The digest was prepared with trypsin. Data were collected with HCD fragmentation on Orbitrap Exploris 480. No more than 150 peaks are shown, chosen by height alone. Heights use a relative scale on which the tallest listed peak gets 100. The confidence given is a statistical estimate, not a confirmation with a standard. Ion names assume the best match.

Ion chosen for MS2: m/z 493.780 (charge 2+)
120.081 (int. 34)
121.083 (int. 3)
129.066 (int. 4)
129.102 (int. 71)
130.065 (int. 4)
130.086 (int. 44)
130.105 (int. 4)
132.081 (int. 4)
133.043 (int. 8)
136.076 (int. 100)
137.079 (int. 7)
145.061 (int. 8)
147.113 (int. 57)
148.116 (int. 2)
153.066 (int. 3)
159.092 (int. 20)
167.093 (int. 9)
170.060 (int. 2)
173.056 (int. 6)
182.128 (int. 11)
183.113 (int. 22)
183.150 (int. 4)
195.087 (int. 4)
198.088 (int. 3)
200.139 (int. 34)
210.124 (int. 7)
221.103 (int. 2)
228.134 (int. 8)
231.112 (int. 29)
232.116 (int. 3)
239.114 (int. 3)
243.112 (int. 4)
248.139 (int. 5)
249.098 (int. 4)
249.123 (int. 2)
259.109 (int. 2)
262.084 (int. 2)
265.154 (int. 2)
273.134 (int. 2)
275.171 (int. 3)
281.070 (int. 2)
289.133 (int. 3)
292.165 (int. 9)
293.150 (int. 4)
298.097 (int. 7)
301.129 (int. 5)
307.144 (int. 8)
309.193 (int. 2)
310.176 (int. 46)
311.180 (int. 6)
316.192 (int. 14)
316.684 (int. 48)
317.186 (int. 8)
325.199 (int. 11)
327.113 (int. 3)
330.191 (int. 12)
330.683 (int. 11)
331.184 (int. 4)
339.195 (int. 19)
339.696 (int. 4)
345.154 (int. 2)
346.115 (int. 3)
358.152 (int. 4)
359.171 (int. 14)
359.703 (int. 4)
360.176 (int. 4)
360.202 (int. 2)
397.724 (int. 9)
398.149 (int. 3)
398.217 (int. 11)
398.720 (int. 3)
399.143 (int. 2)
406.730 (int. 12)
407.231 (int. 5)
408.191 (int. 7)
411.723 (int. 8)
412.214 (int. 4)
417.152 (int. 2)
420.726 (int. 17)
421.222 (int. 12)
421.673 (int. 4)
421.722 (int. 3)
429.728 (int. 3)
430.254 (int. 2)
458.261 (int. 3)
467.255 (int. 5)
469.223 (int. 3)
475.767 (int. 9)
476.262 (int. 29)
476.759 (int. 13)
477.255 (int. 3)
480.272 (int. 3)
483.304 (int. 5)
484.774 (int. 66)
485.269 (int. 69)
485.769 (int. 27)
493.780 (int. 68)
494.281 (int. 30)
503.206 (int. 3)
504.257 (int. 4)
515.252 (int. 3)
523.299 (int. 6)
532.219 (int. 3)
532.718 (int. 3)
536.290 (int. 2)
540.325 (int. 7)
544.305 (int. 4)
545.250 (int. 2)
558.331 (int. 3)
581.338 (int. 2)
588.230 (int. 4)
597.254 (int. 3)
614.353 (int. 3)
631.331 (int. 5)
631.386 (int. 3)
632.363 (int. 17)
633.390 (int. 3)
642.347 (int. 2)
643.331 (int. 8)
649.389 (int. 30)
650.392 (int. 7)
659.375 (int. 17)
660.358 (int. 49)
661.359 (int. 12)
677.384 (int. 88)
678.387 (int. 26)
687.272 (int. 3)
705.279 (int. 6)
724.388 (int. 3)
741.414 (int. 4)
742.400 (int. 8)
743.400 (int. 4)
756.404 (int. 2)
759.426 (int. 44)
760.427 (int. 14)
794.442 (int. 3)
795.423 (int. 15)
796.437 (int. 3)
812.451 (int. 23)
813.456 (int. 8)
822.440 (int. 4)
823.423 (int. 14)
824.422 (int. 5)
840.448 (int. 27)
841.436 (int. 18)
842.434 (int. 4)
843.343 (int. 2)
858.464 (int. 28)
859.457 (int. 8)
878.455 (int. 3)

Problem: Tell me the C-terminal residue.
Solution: K = lysine.

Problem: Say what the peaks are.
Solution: y1 +K 147.113; y2 +Y 310.176; y4 +GH 504.257; y5 +R 660.358; y5^2 330.683; y6 +V 759.426; b2 +QV 228.134; b4 +VR 483.304; b5 +G 540.325; b6 +H 677.384; b6^2 339.195; b7 +Y 840.448; b7^2 420.726; y1-H2O 129.102; y1-NH3 130.086; y2-H2O 292.165; y2-NH3 293.150; y5-NH3 643.331; y6-NH3 742.400; b2-H2O 210.124; b3-H2O 309.193; b5-NH3 523.299; b6-H2O 659.375; b6-H2O^2 330.191; b7-H2O 822.440; b7-NH3 823.423; b7-H2O^2 411.723; b7-NH3^2 412.214; a2 200.139; a6 649.389; a7 812.451; prec-H2O^2 484.774; prec-NH3^2 485.269; prec^2 493.780; int GH-CO 167.093; int GH 195.087; int HY-CO 273.134; int HY 301.129; int GHY 358.152; immonium Y 136.076; y1-H2O iso1 130.105; immonium Y iso1 137.079; y1 iso1 148.116; y2 iso1 311.180; y5^2 iso1 331.184; b6^2 iso1 339.696; prec-NH3^2 iso1 485.769; prec^2 iso1 494.281; a6 iso1 650.392; y5 iso1 661.359; b6 iso1 678.387; y6-NH3 iso1 743.400; y6 iso1 760.427; a7 iso1 813.456; b7-NH3 iso1 824.422

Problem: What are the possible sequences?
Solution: QVVRGHYK (very high)

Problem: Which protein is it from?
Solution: 60S ribosomal protein L26 (LOC113505833, A0A7E5WUF4), residues 56 to 63.

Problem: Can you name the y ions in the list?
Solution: y1, y2, y4, y5 and y6.

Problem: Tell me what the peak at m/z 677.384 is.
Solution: mz=677.384; ion=b6; description=the first 6 residues (QVVRGH), charge 1+